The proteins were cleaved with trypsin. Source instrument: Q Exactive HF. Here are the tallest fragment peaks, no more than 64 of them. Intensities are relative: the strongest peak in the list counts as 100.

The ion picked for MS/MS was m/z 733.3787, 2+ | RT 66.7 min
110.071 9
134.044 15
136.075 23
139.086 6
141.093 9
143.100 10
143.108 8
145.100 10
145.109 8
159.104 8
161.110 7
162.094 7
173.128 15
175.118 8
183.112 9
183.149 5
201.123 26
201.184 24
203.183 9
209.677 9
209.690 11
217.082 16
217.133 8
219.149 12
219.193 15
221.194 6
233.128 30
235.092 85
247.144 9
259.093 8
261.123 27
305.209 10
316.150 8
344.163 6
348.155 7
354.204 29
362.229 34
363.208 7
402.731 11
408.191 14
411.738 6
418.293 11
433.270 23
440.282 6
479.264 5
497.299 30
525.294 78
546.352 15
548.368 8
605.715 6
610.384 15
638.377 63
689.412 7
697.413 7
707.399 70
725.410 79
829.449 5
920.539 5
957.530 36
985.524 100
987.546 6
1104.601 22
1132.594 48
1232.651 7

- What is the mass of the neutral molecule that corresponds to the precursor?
  Subtract 1.00728 from the m/z and multiply the result by 2: 1464.743 Da.

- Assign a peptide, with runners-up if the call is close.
  [iTRAQ8plex]-GYISPYFVTD
How sure: 99%

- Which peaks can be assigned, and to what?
  134.044: y1, 235.092: y2, 362.229: b1, 525.294: b2, 638.377: b3, 725.410: b4, 985.524: b6, 1132.594: b7, 217.082: y2-H2O, 316.150: y3-H2O, 707.399: b4-H2O, 497.299: a2, 610.384: a3, 697.413: a4, 957.530: a6, 1104.601: a7, 173.128: internal IS-CO, 183.112: internal IS-H2O, 201.123: internal IS, 219.149: internal FV-CO, 233.128: internal PY-CO, 247.144: internal FV, 261.123: internal PY, 348.155: internal SPY, 408.191: internal PYF, 136.075: Y immonium, 305.209: intact tag

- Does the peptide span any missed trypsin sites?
  No site was missed.

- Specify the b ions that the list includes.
  b1, b2, b3, b4, b6 and b7.